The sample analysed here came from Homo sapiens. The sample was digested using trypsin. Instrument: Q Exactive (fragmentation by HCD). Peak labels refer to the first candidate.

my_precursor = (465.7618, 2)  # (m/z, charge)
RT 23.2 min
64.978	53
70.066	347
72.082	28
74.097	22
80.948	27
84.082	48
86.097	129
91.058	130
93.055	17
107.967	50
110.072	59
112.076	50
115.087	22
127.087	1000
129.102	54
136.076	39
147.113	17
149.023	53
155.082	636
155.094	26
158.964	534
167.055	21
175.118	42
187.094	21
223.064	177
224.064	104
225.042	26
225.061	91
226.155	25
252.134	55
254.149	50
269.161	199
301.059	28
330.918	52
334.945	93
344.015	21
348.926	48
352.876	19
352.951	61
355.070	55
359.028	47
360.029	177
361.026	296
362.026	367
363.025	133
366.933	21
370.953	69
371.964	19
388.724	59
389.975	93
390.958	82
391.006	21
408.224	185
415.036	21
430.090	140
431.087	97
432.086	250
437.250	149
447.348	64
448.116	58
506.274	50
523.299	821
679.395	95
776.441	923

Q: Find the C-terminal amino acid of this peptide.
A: R, that is, arginine.

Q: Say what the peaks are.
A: {"70.066": "imm(P)", "127.087": "a2", "155.082": "b2", "175.118": "y1", "226.155": "int. PK[Formyl]-CO", "252.134": "b3", "254.149": "int. PK[Formyl]", "388.724": "y7(2+)", "408.224": "b4", "437.250": "y8(2+)", "506.274": "y5-NH3", "523.299": "y5", "679.395": "y6", "776.441": "y7"}

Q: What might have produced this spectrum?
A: GPPK[Formyl]PGPPR (prob. 0.90)

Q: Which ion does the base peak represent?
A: m/z: 127.087 | Ion: a2 | Description: the first 2 residues (GP), charge 1+, minus CO

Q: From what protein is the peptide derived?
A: E3 ubiquitin-protein ligase RNF31 (RNF31, Q96EP0), residues 455 to 463.